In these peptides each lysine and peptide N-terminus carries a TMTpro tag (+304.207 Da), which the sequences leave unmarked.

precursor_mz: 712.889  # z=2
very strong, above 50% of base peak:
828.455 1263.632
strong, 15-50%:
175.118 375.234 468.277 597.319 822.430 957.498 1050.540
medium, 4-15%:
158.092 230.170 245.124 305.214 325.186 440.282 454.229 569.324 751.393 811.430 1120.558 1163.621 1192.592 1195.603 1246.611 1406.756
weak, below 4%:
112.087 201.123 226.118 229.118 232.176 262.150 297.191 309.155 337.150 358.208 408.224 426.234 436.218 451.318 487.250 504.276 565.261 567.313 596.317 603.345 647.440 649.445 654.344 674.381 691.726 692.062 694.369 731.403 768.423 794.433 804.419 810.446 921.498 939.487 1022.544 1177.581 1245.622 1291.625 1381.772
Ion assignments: y1 = 175.118, y2 = 262.150, y3 = 375.234, y4 = 504.276, y5 = 603.345, y6 = 674.381, y7 = 731.403, y8 = 828.455, y9 = 957.498, b1 = 468.277, b2 = 597.319, b3 = 694.369, b4 = 751.393, b5 = 822.430, b6 = 921.498, b7 = 1050.540, b8 = 1163.621, y1-NH3 = 158.092, y2-NH3 = 245.124, y3-NH3 = 358.208, y4-NH3 = 487.250, y8-H2O = 810.446, y8-NH3 = 811.430, y9-H2O = 939.487, b5-H2O = 804.419, a1 = 440.282, a2 = 569.324, a5 = 794.433, a7 = 1022.544, internal LS = 201.123, internal PGA = 226.118, internal VE = 229.118, internal PGAV = 325.186, internal PGAVE = 454.229, internal PGAVEL = 567.313, imm R-NH3 = 112.087, intact tag = 305.214
Plausible peptides:
1. YEPGAVELSR (very high)
PTMs: only the fixed ones; Molecular formula: C57[13C]7H102N14[15N]2O20; Monoisotopic mass: 1423.7632 Da; Intensity explained: 71%; Backbone bonds with an ion: 9 of 9; From protein: Trimeric intracellular cation channel type A (Tmem38a, Q3TMP8); Location: 39-48; Species: Mus musculus; Observed mass: 1423.763 Da; Order not fixed by the main ion series: none

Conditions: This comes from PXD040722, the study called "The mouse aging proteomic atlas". Taxonomy: Mus musculus. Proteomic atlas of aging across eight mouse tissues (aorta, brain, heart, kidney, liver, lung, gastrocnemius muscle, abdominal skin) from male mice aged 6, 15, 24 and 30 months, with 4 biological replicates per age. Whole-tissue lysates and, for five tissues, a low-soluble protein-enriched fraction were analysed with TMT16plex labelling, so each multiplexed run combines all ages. Enzyme used for proteolysis: trypsin. Analysis was carried out on Orbitrap Fusion Lumos.